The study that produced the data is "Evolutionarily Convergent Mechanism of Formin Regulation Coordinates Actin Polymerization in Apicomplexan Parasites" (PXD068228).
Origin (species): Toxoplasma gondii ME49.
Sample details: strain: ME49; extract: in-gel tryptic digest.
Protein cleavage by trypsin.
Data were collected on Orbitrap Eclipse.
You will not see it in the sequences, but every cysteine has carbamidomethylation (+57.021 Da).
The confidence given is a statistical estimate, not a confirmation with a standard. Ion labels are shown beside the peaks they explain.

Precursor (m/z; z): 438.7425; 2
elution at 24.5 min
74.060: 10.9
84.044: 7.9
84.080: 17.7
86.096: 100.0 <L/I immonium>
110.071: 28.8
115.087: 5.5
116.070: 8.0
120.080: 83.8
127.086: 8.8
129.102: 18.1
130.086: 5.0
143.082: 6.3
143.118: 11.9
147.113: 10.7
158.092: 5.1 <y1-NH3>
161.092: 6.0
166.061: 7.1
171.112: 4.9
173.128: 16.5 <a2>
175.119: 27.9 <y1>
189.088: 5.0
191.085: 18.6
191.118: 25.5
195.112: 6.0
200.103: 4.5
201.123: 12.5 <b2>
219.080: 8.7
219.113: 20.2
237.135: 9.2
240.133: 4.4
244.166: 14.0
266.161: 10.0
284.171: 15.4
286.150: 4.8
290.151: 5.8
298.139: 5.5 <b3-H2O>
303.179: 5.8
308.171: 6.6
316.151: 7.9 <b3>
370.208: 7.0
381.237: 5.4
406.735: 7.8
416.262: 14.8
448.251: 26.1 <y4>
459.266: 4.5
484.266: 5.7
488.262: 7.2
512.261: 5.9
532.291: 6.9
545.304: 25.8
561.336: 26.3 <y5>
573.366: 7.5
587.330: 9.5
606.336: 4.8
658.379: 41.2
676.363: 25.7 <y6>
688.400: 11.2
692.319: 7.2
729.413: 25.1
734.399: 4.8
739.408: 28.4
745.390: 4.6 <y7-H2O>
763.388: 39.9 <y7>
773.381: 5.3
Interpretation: LSDISVSR
Reliability: secure, 99%
PTMs: none
Formula: C36H65N11O14
Monoisotopic mass: 875.4712 Da
Precursor error: -0.9 ppm
Protein match: FHA domain-containing protein (TGME49_287980, S8G7X5)
Protein's organism: Toxoplasma gondii